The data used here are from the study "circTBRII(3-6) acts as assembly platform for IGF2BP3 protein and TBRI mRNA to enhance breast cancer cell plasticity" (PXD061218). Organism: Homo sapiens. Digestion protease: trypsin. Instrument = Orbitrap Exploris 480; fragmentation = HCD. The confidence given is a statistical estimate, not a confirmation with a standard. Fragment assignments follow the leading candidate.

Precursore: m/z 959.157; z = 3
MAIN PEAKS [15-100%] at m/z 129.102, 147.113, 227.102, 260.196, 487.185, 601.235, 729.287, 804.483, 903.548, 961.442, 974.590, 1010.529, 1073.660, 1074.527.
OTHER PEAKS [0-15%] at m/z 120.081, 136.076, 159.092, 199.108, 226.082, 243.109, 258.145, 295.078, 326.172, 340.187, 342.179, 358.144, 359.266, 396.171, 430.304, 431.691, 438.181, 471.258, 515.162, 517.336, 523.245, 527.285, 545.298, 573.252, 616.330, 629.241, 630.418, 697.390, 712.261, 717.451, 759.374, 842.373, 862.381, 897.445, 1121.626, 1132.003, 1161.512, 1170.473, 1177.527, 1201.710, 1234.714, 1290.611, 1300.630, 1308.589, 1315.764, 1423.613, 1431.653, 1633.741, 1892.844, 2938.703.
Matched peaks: y1+ +K at 147.113, y2+ +I at 260.196, y3+ +V at 359.266, y4+ +A at 430.304, y5+ +S at 517.336, y6+ +L at 630.418, y7+ +S at 717.451, y8+ +S at 804.483, y9+ +V at 903.548, y10+ +A at 974.590, y11+ +V at 1073.660, y12+ +Q at 1201.710, y13+ +N at 1315.764, b7++ at 396.171, b8+ +A at 862.381, b8++ at 431.691, b9+ +V at 961.442, b10+ +L at 1074.527, b12+ +PE at 1300.630, b13+ +M at 1431.653, y1-H2O+ at 129.102, b9-CH4SO+ at 897.445, b10-CH4SO+ at 1010.529, internal PE-CO at 199.108, internal PE at 227.102, internal NQ at 243.109, internal SAV at 258.145, internal LPE at 340.187, internal NQV at 342.179, internal PEM at 358.144, internal PEME at 487.185, internal PEMENQ at 729.287
Proposed peptide: KGEQM(+15.99)NSAVLPEMENQVAVSSLSAVIK
Estimated probability: 99%
Molecular formula: C121H207N33O43S2 | Calculated monoisotopic mass: 2874.4467 Da | Matched intensity: 72% | Cleavages seen: 19 of 26 | Measured neutral mass: 2874.449 Da